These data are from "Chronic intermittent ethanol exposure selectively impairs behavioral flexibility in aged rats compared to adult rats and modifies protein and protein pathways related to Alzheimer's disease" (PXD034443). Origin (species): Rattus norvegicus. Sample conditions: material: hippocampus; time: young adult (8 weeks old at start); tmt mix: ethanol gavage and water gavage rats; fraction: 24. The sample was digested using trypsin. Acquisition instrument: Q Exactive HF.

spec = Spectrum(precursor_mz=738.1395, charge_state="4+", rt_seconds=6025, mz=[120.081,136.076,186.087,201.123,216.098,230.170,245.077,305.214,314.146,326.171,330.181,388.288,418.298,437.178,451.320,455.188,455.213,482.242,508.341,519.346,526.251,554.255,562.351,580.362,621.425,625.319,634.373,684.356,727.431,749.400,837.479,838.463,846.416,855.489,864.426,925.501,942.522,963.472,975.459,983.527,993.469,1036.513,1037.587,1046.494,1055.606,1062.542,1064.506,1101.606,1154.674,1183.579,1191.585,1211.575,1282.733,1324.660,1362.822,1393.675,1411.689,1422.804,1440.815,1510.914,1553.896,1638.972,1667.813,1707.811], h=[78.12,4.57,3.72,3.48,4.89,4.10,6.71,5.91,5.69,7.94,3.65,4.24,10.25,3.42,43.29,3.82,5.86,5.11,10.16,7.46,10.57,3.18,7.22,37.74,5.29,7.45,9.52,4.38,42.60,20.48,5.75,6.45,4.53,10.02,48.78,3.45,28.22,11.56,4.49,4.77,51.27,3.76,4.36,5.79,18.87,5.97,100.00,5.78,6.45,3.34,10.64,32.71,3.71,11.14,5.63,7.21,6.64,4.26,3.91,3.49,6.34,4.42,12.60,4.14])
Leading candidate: (tmtpro)-LTDDDEAFLSANAGAVLSQFEK(tmtpro) - 0.99
Modifications: a TMTpro tag on the N-terminus and a TMTpro tag on K22
Monoisotopic mass: 2948.5264 Da
Precursor mass error: +0.8 ppm
Matched intensity: 82%
Cleavages seen: 18 of 21
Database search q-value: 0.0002
Source protein: Protein LZIC (Lzic, Q5PQN7)
Protein positions: 145-166
Species: Rattus norvegicus
Measured neutral mass: 2948.529 Da
Residues whose order the peaks leave open: A11-A13, G14-A15
Peak assignments: 1064.506: b7, 120.081: imm F, 993.469: b6, 864.426: b5, 451.320: y1, 727.431: y3, 580.362: y2, 1211.575: b8, 942.522: y5, 749.400: b4, 1055.606: y6, 1667.813: b13, 1324.660: b9, 418.298: b1, 855.489: y4, 634.373: b3, 519.346: b2, 562.351: y2-H2O, 1393.675: b10-H2O, 245.077: internal DE, 1411.689: b10, 838.463: y4-NH3, 1154.674: y7, 305.214: cleaved tag, 1046.494: b7-H2O, 837.479: y4-H2O, 314.146: internal ANAG, 216.098: internal SQ, 846.416: b5-H2O, 975.459: b6-H2O, 1037.587: y6-H2O, 1707.811: b14-NH3, 1036.513: a7, 186.087: internal AN, 1282.733: y9, 201.123: internal LS, 925.501: y5-NH3, 1183.579: a8